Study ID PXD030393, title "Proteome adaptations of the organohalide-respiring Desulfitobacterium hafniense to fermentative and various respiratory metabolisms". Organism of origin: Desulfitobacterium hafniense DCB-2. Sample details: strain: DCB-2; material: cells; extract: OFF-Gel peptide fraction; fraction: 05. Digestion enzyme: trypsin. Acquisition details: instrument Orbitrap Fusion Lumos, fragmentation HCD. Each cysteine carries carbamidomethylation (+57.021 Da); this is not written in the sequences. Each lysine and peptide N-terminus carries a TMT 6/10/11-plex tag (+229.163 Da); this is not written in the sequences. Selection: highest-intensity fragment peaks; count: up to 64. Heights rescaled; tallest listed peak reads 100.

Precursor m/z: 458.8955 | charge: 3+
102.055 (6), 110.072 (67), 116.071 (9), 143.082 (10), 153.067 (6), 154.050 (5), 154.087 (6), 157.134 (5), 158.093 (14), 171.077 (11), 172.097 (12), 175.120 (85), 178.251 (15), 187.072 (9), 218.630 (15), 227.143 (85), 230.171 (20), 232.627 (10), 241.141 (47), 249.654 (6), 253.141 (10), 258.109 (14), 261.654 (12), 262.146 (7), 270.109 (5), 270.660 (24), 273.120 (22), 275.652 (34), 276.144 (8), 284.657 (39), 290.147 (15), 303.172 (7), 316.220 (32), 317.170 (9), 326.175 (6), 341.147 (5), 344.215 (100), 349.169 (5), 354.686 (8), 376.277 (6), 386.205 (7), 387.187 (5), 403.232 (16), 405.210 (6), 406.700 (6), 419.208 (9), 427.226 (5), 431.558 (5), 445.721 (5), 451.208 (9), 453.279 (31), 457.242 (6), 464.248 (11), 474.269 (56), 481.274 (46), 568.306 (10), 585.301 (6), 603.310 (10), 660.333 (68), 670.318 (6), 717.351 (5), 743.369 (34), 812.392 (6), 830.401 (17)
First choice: NHSM(+15.99)GEALDR (prob. 0.99)
Modifications: oxidation on M4
Formula: C52[13C]4H92N17[15N]O20S
Precursor error: +6.3 ppm
Matched intensity: 71%
Measured neutral mass: 1373.665 Da
Termini: one end was not made by the enzyme
Order not fixed by the main ion series: none
Explained peaks: 175.12 = y1 | 290.15 = y2 | 403.23 = y3 | 474.27 = y4 | 603.31 = y5 | 660.33 = y6 | 344.22 = b1 | 481.27 = b2 | 241.14 = b2(2+) | 568.31 = b3 | 284.66 = b3(2+) | 451.21 = b6(2+) | 158.09 = y1-NH3 | 273.12 = y2-NH3 | 386.21 = y3-NH3 | 457.24 = y4-NH3 | 585.30 = y5-H2O | 743.37 = y7-CH4SO | 830.40 = y8-CH4SO | 464.25 = b2-NH3 | 232.63 = b2-NH3(2+) | 275.65 = b3-H2O(2+) | 276.14 = b3-NH3(2+) | 349.17 = b4-H2O(2+) | 316.22 = a1 | 453.28 = a2 | 187.07 = GE internal | 258.11 = GEA internal | 102.06 = immonium E | 110.07 = immonium H | 230.17 = intact tag